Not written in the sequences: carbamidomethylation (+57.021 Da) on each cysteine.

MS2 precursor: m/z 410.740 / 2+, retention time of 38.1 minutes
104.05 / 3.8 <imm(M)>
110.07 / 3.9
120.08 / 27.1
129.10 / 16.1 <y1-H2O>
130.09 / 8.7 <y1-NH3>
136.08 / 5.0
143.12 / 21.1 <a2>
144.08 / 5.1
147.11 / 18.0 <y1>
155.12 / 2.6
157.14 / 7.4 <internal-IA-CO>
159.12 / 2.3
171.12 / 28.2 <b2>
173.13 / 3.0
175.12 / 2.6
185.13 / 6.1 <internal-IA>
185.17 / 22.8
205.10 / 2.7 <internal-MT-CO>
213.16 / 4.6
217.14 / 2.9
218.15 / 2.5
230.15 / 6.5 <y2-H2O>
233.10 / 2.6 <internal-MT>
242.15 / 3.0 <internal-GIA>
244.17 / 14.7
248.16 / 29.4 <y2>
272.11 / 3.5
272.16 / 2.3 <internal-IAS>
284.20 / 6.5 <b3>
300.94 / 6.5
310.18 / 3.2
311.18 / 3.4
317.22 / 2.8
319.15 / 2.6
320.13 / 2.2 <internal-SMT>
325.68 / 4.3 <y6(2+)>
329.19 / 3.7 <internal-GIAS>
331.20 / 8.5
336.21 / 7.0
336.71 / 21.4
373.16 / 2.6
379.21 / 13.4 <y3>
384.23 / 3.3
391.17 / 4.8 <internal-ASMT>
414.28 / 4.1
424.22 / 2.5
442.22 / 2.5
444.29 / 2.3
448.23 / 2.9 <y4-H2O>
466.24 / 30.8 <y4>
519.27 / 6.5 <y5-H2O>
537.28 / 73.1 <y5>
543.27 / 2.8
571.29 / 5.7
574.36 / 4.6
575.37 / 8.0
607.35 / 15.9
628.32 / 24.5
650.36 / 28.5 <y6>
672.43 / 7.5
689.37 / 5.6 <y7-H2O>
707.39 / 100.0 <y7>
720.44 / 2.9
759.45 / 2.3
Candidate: LGIASMTK
P(correct): 99%
Share of listed intensity explained: 64%
Backbone bonds with an ion: 7 of 7
Neutral mass: 819.465 Da

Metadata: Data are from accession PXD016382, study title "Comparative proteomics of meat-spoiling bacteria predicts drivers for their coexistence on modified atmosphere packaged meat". Peptides were generated by digestion with trypsin. Mass spectrometer Q Exactive HF-X, fragmentation HCD.